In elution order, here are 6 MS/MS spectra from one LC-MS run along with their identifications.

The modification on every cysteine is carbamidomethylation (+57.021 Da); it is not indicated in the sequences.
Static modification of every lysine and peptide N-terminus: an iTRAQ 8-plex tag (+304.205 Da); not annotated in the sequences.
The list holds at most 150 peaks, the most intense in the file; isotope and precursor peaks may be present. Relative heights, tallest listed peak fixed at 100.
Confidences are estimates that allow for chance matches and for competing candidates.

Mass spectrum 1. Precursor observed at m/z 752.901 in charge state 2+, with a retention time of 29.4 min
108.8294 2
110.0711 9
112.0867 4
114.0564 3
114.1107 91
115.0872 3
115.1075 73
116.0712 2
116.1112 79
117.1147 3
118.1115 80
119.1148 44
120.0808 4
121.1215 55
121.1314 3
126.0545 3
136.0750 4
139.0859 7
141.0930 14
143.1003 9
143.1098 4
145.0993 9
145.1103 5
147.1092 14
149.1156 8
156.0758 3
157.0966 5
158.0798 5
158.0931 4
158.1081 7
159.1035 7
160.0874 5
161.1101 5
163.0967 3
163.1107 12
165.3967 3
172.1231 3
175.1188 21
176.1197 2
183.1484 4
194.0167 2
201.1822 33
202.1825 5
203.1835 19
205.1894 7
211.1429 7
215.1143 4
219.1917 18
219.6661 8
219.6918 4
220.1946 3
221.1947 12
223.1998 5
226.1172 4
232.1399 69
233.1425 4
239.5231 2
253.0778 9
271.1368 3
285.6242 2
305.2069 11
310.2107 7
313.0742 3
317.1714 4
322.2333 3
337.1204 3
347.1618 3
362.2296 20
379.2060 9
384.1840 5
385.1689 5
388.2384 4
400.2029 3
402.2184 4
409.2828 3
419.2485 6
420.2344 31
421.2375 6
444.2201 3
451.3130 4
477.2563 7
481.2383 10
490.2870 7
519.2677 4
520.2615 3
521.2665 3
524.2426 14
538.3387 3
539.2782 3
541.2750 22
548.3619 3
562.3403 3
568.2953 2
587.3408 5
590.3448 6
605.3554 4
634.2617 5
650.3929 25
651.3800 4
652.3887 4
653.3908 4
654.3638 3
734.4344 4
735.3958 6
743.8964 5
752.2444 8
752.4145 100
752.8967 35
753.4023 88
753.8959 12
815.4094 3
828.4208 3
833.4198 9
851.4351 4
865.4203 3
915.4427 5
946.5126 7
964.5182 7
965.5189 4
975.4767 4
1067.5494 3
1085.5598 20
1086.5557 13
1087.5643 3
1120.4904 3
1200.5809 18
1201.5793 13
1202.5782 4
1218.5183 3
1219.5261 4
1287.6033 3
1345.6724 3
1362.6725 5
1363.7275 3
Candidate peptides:
1. DGLSSSLPPDGR | near certain
Molecular formula: C56[13C]7H105N18[15N]O23
Share of listed intensity explained: 49%
Observed mass: 1503.787 Da
Peak annotations: tag reporter 114.1107, tag reporter 118.1115, tag reporter 116.1112, tag reporter 115.1075, y2 232.1399, tag reporter 121.1215, tag reporter 119.1148, precursor(2+) 752.8967, b1 420.2344, y5 541.2750, y1 175.1188, y11 1085.5598, y5-17 524.2426, y11 13C 1086.5557, b6-18 833.4198, b7 964.5182, b2 477.2563, b7-18 946.5126, b1 13C 421.2375, b3 590.3448, y9 915.4427, precursor-18(2+) 743.8964, b6 851.4351, y2 13C 233.1425, y1-17 158.0931, imm. R-17 112.0867, y2-17 215.1143, b7 13C 965.5189, y8 828.4208, y11-18 1067.5494, y11 13C2 1087.5643, y6 654.3638, a3 562.3403, tag reporter 117.1147, y3 347.1618, y4 444.2201

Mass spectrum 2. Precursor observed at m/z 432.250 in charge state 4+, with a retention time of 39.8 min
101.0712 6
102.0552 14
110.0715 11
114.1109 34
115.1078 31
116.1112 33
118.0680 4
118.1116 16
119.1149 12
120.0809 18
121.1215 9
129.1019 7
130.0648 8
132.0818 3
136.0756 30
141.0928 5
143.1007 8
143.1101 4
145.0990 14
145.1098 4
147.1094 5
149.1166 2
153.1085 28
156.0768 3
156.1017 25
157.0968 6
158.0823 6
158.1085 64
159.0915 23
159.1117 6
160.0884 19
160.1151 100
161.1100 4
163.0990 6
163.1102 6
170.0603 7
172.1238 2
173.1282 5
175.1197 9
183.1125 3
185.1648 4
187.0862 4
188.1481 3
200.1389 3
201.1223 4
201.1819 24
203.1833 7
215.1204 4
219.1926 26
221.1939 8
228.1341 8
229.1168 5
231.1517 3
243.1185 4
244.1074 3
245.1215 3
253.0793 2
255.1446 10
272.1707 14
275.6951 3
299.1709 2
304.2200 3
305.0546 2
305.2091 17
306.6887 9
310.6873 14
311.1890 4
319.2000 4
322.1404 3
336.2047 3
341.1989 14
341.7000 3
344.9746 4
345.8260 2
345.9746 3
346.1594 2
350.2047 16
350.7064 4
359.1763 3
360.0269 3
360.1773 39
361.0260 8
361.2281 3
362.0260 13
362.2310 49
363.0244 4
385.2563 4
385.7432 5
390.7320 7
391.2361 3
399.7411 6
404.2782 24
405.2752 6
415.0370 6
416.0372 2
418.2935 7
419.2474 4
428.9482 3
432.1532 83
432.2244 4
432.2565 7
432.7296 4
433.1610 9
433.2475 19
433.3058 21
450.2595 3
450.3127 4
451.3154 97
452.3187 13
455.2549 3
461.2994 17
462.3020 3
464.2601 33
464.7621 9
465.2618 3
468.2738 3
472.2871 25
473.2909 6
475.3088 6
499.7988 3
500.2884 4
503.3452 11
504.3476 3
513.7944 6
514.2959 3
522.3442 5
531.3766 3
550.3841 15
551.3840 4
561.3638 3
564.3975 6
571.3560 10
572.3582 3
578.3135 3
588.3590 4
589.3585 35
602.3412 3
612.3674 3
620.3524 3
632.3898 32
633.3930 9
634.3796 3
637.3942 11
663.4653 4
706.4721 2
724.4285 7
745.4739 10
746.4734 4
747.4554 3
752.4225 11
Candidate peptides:
1. GLHSVEVEVSLPR | near certain
Molecular formula: C69[13C]7H128N21[15N]O23
Share of listed intensity explained: 27%
Observed mass: 1724.971 Da
Peak annotations: b1 362.2310, tag reporter 114.1109, b6(2+) 464.2601, tag reporter 116.1112, tag reporter 115.1078, y4 472.2871, intact tag 305.2091, b4(2+) 350.2047, tag reporter 118.1116, y2 272.1707, b4-18(2+) 341.1989, imm. E 102.0552, tag reporter 119.1149, imm. H 110.0715, y5 571.3560, y2-17 255.1446, b6(2+) 13C 464.7621, b3(2+) 306.6887, tag reporter 121.1215, y1 175.1197, y4-17(2+) 228.1341, b5-18(2+) 390.7320, b7(2+) 513.7944, b5(2+) 399.7411, y4 13C 473.2909, b2 475.3088, y3 385.2563, b4(2+) 13C 350.7064, b4-18(2+) 13C 341.7000, b5-18(2+) 13C 391.2361, b7(2+) 13C 514.2959, b8(2+) 578.3135, y5 13C 572.3582, b6(2+) 13C2 465.2618, y4-17 455.2549, b3 612.3674

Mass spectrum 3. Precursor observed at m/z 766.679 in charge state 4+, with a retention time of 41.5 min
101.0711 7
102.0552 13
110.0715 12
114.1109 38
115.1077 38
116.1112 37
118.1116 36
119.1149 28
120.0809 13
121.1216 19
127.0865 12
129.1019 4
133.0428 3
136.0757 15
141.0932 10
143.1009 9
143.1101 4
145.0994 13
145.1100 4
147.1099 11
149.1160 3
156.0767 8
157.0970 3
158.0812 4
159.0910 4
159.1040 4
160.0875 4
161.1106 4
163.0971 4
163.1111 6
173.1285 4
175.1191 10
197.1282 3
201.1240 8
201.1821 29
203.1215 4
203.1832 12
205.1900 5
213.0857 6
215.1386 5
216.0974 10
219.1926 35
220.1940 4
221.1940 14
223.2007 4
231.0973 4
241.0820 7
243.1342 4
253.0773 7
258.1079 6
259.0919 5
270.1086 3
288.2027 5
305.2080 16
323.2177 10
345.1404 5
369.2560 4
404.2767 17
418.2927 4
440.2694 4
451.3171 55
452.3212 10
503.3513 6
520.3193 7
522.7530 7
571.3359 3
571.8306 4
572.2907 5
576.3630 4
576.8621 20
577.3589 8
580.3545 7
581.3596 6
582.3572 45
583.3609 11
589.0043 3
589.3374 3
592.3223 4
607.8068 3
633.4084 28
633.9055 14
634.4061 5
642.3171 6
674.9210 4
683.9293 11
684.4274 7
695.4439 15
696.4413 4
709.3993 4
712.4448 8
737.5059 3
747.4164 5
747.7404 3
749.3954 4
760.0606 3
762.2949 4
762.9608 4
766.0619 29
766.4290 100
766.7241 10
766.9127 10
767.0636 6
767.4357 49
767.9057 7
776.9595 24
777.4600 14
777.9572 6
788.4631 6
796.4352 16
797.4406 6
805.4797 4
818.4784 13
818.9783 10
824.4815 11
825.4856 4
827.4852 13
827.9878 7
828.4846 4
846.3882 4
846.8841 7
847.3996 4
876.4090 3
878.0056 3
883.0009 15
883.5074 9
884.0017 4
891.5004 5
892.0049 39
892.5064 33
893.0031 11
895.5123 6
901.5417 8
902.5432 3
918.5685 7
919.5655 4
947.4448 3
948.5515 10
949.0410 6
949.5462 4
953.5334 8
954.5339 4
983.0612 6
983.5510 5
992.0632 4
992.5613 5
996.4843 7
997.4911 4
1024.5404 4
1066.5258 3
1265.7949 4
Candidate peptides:
1. KTSNLITGETELSQEEIMK | near certain
Molecular formula: C111[13C]21H227N32[15N]3O44S
Share of listed intensity explained: 48%
Observed mass: 3062.687 Da
Peak annotations: y1 451.3171, y2 582.3572, b11(2+) 892.0049, tag reporter 114.1109, tag reporter 115.1077, tag reporter 116.1112, tag reporter 118.1116, b11(2+) 13C 892.5064, tag reporter 119.1149, b6(2+) 633.4084, b9(2+) 776.9595, b5(2+) 576.8621, tag reporter 121.1216, y3 695.4439, b11-18(2+) 883.0009, b9(2+) 13C 777.4600, b6(2+) 13C 633.9055, b10(2+) 827.4852, imm. E 102.0552, b10-18(2+) 818.4784, y4 824.4815, b7(2+) 683.9293, y2 13C 583.3609, b11(2+) 13C2 893.0031, b10-18(2+) 13C 818.9783, b12(2+) 948.5515, y1 13C 452.3212, b11-18(2+) 13C 883.5074, b8(2+) 712.4448, b5(2+) 13C 577.3589, y5 953.5334, imm. Q 101.0711, b10(2+) 13C 827.9878, b7(2+) 13C 684.4274, b4(2+) 520.3193, b9(2+) 13C2 777.9572, b13-18(2+) 983.0612, b6(2+) 13C2 634.4061, b13-17(2+) 983.5510, b13(2+) 13C 992.5613, internal SQE 345.1404, b11-18(2+) 13C2 884.0017, y4 13C 825.4856, b13(2+) 992.0632, y3 13C 696.4413, b7-18(2+) 674.9210, b1(2+) 369.2560, b6 1265.7949, b10(2+) 13C2 828.4846, y5 13C 954.5339, b1 737.5059

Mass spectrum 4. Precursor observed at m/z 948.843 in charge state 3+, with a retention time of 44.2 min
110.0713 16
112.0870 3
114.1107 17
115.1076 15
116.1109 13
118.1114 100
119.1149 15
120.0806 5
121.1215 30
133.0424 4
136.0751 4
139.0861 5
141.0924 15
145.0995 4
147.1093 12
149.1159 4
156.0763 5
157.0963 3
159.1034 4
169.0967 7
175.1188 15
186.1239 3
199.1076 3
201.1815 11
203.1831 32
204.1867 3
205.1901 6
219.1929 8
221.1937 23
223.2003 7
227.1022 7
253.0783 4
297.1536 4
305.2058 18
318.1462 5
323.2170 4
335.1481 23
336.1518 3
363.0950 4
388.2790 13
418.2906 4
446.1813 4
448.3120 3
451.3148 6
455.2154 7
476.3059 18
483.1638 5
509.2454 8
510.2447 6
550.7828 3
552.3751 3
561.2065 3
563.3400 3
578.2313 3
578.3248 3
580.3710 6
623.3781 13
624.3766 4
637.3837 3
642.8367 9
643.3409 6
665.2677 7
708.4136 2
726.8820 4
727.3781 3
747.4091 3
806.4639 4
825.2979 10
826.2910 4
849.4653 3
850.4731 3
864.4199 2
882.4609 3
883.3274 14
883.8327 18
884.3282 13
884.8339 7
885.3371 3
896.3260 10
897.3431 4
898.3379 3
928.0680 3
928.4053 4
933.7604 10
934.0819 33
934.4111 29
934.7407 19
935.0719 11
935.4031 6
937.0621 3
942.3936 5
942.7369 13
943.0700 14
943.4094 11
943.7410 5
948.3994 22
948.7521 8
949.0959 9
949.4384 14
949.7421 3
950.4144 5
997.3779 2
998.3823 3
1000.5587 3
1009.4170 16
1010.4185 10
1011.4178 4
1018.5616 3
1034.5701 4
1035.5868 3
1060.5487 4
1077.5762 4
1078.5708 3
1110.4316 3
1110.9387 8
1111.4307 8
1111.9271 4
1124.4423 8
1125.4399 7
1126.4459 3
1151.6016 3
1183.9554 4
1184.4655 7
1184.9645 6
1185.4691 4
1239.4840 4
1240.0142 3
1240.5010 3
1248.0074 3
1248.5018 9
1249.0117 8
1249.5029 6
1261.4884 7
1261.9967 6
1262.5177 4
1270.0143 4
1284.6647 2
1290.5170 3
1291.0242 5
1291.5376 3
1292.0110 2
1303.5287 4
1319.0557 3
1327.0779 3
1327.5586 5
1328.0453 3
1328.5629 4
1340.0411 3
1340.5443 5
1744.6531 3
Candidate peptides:
1. LEAELASHEPAIQSVQEAGEK | very likely
Molecular formula: C109[13C]14H202N32[15N]2O42
Share of listed intensity explained: 24%
Observed mass: 2843.507 Da
Peak annotations: tag reporter 118.1114, tag reporter 121.1215, tag reporter 114.1107, imm. H 110.0713, tag reporter 115.1076, tag reporter 119.1149, tag reporter 116.1109, b9(2+) 642.8367, b9(2+) 13C 643.3409, y1 451.3148, y2 580.3710, b1 418.2906, b11(2+) 726.8820, b17-17(2+) 1060.5487, b7 1018.5616, y2-17 563.3400, y3 637.3837, b11(2+) 13C 727.3781, b7-18 1000.5587, b4 747.4091, b8(2+) 578.3248, b14-17(2+) 882.4609, y8 1151.6016, y4 708.4136, b9 1284.6647

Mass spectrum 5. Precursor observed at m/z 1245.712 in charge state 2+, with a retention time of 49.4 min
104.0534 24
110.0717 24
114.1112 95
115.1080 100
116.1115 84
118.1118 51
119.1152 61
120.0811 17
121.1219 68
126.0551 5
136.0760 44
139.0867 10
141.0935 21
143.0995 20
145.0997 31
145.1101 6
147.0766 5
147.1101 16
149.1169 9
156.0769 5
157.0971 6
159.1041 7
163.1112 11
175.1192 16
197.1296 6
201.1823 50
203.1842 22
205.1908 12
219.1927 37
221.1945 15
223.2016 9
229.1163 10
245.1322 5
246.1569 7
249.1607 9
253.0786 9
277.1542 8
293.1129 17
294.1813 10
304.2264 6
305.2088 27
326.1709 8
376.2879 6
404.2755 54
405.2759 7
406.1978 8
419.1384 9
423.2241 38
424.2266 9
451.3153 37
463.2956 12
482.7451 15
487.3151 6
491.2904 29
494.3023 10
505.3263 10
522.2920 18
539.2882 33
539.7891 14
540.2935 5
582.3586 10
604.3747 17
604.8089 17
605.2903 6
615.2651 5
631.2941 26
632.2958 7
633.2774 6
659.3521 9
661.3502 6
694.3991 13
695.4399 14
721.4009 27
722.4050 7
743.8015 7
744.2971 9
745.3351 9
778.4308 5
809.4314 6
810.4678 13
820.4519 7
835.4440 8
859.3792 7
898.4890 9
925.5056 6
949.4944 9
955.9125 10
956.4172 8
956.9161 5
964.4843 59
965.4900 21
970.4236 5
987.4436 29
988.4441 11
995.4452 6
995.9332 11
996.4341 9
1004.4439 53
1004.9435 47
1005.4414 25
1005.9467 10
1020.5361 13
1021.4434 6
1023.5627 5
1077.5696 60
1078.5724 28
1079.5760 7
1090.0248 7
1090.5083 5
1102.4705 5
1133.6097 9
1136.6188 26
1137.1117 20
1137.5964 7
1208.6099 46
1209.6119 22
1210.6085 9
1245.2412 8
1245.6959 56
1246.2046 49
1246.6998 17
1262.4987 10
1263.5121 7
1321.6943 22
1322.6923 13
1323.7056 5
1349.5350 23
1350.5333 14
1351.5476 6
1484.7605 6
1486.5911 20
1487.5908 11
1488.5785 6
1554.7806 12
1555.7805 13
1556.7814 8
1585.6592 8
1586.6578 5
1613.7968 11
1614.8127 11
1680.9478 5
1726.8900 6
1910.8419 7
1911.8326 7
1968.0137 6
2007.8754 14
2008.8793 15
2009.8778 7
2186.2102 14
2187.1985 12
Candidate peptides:
1. WLSEEALKDDIMK | very likely
Molecular formula: C91[13C]21H184N25[15N]3O32S
Share of listed intensity explained: 26%
Observed mass: 2489.409 Da
Peak annotations: tag reporter 115.1080, tag reporter 114.1112, tag reporter 116.1115, tag reporter 121.1219, tag reporter 119.1152, tag reporter 118.1118, y1 451.3153, b1 491.2904, imm. M 104.0534, b2 604.3747, y3 695.4399, b6 1020.5361, y4 810.4678, a1 463.2956, y2 582.3586, b10(2+) 898.4890, b5 949.4944, b7 1133.6097, b4 820.4519, y5 925.5056, b9 1680.9478

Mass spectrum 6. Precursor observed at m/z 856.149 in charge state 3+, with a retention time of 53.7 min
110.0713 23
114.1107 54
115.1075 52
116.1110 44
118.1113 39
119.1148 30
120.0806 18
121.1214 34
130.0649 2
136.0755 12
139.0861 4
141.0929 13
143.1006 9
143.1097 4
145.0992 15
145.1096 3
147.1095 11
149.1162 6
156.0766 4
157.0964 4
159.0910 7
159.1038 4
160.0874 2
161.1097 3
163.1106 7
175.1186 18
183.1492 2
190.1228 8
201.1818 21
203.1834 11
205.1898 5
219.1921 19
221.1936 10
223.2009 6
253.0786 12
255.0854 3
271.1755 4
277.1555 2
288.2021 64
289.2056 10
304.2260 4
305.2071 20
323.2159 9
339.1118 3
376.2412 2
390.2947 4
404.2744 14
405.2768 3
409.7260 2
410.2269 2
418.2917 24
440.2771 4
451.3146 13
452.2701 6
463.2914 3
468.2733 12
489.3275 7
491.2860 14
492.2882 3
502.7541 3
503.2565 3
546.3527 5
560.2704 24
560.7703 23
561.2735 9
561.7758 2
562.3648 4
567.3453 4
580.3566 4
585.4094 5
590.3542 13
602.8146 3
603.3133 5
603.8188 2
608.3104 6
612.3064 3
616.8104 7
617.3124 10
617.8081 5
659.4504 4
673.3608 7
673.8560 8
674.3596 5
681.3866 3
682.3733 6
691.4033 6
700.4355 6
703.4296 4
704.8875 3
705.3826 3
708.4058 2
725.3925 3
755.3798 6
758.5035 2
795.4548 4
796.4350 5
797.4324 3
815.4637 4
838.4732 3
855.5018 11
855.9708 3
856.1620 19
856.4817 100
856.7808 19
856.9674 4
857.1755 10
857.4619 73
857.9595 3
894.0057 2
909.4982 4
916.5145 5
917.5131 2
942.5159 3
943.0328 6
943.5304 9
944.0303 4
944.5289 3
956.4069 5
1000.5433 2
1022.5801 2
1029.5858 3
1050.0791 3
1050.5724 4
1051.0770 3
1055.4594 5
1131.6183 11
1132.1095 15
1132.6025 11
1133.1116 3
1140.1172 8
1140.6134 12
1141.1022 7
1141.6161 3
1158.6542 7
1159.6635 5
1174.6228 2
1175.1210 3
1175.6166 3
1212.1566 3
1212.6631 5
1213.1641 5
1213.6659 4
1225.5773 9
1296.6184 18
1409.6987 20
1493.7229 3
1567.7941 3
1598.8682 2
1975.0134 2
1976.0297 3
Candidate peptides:
1. YVDNLITERPPALLYTDLR | very likely
Molecular formula: C110[13C]7H188N29[15N]O34
Share of listed intensity explained: 33%
Observed mass: 2565.425 Da
Peak annotations: y2 288.2021, tag reporter 114.1107, tag reporter 115.1075, tag reporter 116.1110, tag reporter 118.1113, tag reporter 121.1214, tag reporter 119.1148, y1 175.1186, internal LLYT 491.2860, imm. Y 136.0755, b17(2+) 13C 1140.6134, b1 468.2733, y2 13C 289.2056, y16(2+) 13C 943.5304, b17(2+) 1140.1172, y10 1158.6542, b3 682.3733, y16(2+) 943.0328, y10 13C 1159.6635, a1 440.2771, y18(2+) 13C 1050.5724, b5 909.4982, b2 567.3453, y2-17 271.1755, y16(2+) 13C2 944.0303, y18(2+) 1050.0791, b9(2+) 704.8875, y18(2+) 13C2 1051.0770, y16(2+) 13C3 944.5289, b9(2+) 13C 705.3826, internal LLYT 13C 492.2882, b13(2+) 894.0057, y17(2+) 1000.5433, b6 1022.5801

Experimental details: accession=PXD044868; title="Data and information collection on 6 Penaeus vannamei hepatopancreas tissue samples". Species sampled: Penaeus vannamei. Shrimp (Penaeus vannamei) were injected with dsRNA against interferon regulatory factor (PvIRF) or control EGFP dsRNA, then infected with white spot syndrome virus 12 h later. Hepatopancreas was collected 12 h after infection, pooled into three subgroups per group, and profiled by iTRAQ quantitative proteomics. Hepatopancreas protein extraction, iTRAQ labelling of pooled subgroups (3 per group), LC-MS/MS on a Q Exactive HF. Recorded for this sample: material: hepatopancreas; treatment: white spot syndrome virus infection; time: 12 h post infection. Peptides were generated by digestion with trypsin. The instrument in this experiment was Q Exactive HF.